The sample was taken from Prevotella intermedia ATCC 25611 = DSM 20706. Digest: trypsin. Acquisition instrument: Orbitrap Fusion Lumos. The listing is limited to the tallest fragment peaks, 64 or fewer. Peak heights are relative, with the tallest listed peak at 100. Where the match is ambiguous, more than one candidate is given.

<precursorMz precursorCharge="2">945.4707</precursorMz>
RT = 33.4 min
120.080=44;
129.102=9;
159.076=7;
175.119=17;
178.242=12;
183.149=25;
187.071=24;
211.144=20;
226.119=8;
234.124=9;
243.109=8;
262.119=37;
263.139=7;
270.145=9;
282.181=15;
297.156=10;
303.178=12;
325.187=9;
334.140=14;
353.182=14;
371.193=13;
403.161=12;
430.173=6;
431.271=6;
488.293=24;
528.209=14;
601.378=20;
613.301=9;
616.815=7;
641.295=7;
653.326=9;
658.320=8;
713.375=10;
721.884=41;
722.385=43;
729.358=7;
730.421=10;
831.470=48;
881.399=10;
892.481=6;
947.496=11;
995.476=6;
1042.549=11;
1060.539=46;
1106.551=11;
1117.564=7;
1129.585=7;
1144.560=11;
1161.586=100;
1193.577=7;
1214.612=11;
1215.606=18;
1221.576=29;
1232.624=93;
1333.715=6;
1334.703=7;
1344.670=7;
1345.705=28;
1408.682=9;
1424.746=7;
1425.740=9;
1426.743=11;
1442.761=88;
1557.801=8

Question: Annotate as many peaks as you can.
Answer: 175.12 = y1; 303.18 = y2; 431.27 = y3; 488.29 = y4; 601.38 = y5; 730.42 = y6; 831.47 = y7; 1060.54 = y9; 1161.59 = y10; 1232.62 = y11; 616.82 = y11^2; 1345.71 = y12; 1442.76 = y13; 721.88 = y13^2; 187.07 = b2; 334.14 = b3; 658.32 = b6; 729.36 = b7; 1144.56 = y10-17; 1214.61 = y11-18; 1215.61 = y11-17; 1424.75 = y13-18; 1425.74 = y13-17; 713.38 = y13-17^2; 430.17 = b4-18; 528.21 = b5-17; 641.30 = b6-17; 159.08 = a2; 183.15 = internal-PL-28; 211.14 = internal-PL; 234.12 = internal-FN-28; 262.12 = internal-FN; 282.18 = internal-PLA; 325.19 = internal-NPL; 120.08 = imm(F); 722.39 = y13^2 isotope; 1426.74 = y13-17 isotope

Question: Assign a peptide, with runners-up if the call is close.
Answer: GEFNPLATNDTELGKQR
Conf.: 0.99

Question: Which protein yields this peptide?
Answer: Uncharacterized protein (CTM46_03220, A0A2D3LJ10), residues 241 to 257; the same sequence is also encoded elsewhere (other genes: 9).

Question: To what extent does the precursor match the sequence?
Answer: The calculated m/z equals 945.4712; accordingly, the error equals -0.6 ppm.